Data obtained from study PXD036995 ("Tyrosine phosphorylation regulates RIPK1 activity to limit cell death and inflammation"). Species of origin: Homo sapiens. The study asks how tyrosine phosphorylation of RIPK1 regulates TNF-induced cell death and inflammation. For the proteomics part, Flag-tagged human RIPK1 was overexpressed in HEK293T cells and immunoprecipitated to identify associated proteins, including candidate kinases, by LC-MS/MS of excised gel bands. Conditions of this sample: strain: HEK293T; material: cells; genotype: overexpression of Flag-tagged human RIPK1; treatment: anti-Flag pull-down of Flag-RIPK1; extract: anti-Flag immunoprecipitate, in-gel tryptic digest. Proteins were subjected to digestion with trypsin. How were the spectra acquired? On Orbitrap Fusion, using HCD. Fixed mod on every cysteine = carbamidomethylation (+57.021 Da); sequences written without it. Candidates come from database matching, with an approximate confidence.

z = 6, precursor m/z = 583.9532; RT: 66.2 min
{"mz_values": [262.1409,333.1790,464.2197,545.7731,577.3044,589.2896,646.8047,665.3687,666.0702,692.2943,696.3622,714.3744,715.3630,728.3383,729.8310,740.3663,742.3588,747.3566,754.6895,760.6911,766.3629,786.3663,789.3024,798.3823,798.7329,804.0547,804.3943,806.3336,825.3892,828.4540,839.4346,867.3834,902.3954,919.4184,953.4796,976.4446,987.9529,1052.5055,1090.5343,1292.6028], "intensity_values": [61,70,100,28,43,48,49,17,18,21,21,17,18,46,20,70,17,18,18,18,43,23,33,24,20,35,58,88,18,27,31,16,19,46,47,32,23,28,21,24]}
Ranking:
* GIDFKEDGNILGHKLEYNYN[+0.9840]SHNVYIMADK	98%
Chemical formula: C156H232N40O50S; Calculated monoisotopic mass: 3497.6562 Da; Precursor mass error: +5.5 ppm; Protein's organism: Aequorea victoria; Residues the ladder does not order: G1-N9, H13-K14, L15-N18, D29-K30
Ions assigned:
ion	m/z
y2+	262.1409
y3+	333.1790
y4+	464.2197
y9++	545.7731
y5+	577.3044
y10++	589.2896
y11++	646.8047
y12++	728.3383
y6+	740.3663
y18+++	747.3566
y19+++	766.3629
y20+++	804.0547
y20+++ isotope	804.3943
y7+	839.4346
y8+	953.4796
b9+	976.4446
y16++	987.9529
y9+	1090.5343
y11+	1292.6028